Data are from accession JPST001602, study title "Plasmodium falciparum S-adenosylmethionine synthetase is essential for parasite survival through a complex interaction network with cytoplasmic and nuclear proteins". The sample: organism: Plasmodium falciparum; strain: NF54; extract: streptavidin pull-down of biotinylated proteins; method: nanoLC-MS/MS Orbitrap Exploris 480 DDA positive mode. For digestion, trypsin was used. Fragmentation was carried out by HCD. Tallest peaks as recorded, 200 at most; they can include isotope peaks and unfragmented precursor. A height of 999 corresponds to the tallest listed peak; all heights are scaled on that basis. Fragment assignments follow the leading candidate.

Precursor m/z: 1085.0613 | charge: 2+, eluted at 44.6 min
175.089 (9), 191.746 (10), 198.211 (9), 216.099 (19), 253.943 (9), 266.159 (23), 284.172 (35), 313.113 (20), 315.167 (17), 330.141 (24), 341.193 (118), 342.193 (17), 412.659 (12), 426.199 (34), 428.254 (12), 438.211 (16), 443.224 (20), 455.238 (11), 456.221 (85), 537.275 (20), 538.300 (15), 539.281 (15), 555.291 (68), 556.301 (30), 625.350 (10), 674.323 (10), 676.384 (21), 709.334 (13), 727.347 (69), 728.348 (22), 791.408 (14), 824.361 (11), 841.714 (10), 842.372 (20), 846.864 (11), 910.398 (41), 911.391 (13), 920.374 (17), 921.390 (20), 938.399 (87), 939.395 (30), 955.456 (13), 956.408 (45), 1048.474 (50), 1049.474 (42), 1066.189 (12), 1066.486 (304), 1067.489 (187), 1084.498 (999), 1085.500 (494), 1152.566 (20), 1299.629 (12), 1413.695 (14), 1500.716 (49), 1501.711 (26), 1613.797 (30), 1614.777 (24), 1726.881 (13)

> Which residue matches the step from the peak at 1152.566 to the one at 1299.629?
The gap equals 147.063 and corresponds to phenylalanine (F), which has a residue mass of 147.068.

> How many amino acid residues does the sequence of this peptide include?
Length: 19 residues.

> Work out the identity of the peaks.
676.384 = y(6); 791.408 = y(7) +D; 1152.566 = y(10) +DFV; 1299.629 = y(11) +F; 1413.695 = y(12) +N; 1500.716 = y(13) +S; 1613.797 = y(14) +L; 1726.881 = y(15) +L; 216.099 = b(2) +QS; 330.141 = b(3) +N; 443.224 = b(4) +L; 556.301 = b(5) +L; 313.113 = b(3)-17; 426.199 = b(4)-17; 538.300 = b(5)-18; 539.281 = b(5)-17; 315.167 = int SNL; 1501.711 = y(13) isotope

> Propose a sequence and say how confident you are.
#1 QSNLLLSNFDFVDISSIEK (very high)

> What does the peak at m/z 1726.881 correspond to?
The peak at m/z 1726.881 is y(15): the last 15 residues (LLSNFDFVDISSIEK), charge 1+.

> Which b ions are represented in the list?
b2, b3, b4 and b5.

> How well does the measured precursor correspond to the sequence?
Using the theoretical m/z of 1085.0573, one obtains an error of +3.7 ppm.